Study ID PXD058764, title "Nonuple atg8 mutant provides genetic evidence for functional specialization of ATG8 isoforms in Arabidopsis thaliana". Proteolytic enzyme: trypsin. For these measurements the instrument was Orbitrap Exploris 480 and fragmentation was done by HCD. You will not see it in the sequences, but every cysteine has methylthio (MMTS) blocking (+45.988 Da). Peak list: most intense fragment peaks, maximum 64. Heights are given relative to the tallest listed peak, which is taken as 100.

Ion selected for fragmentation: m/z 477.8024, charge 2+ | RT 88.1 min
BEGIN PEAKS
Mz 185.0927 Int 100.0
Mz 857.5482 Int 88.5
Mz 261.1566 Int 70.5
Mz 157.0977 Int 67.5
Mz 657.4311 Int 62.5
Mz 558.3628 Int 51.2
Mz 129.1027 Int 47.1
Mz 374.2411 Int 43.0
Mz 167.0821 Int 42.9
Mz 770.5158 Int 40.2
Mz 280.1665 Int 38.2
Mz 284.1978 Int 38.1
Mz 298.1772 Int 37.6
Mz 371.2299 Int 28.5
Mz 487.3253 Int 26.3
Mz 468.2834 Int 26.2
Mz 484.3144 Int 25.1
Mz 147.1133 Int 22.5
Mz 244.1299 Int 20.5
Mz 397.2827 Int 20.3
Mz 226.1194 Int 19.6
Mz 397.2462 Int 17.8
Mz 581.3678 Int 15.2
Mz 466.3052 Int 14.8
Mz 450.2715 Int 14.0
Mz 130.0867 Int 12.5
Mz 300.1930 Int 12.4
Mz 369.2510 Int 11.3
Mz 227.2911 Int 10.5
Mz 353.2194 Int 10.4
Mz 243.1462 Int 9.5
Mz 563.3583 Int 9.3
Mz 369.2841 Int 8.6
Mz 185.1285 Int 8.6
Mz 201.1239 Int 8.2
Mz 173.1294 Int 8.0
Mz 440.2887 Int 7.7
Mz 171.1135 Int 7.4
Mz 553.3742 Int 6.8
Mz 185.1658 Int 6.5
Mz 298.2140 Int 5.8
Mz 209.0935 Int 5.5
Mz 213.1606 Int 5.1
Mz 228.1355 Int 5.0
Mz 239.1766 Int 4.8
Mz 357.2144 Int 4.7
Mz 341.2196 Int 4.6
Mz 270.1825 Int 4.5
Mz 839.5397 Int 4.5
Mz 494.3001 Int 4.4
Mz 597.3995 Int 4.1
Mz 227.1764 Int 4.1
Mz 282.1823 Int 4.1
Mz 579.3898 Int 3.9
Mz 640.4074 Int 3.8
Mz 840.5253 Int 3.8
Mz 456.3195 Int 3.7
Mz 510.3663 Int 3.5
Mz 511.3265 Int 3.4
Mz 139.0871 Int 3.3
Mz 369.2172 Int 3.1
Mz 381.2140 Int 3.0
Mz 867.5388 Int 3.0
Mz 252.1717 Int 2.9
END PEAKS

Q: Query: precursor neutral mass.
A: Evaluating 2 × (m/z − 1.00728) gives 953.590 Da.

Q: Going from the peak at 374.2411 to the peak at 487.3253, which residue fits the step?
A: The gap comes to 113.0842. The residue that fits is leucine or isoleucine (L/I), residue mass 113.0841.

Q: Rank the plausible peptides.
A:
1. PSIVALINK	very strong

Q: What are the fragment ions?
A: 129.1027 = y1-H2O; 130.0867 = y1-NH3; 147.1133 = y1; 157.0977 = a2; 167.0821 = b2-H2O; 171.1135 = internal VA; 173.1294 = internal SI-CO; 185.0927 = b2; 185.1285 = internal AL; 185.1658 = internal IV-CO; 201.1239 = internal SI; 213.1606 = internal IV; 227.1764 = internal LI; 228.1355 = internal IN; 243.1462 = y2-H2O; 244.1299 = y2-NH3; 261.1566 = y2; 270.1825 = a3; 280.1665 = b3-H2O; 282.1823 = internal SIV-H2O; 284.1978 = internal IVA; 298.1772 = b3; 298.2140 = internal ALI; 300.1930 = internal SIV; 341.2196 = internal LIN; 357.2144 = y3-NH3; 369.2510 = a4; 371.2299 = internal SIVA; 374.2411 = y3; 397.2462 = b4; 397.2827 = internal IVAL; 440.2887 = a5; 450.2715 = b5-H2O; 468.2834 = b5; 487.3253 = y4; 553.3742 = a6; 558.3628 = y5; 563.3583 = b6-H2O; 581.3678 = b6; 640.4074 = y6-NH3; 657.4311 = y6; 770.5158 = y7; 839.5397 = y8-H2O; 840.5253 = y8-NH3; 857.5482 = y8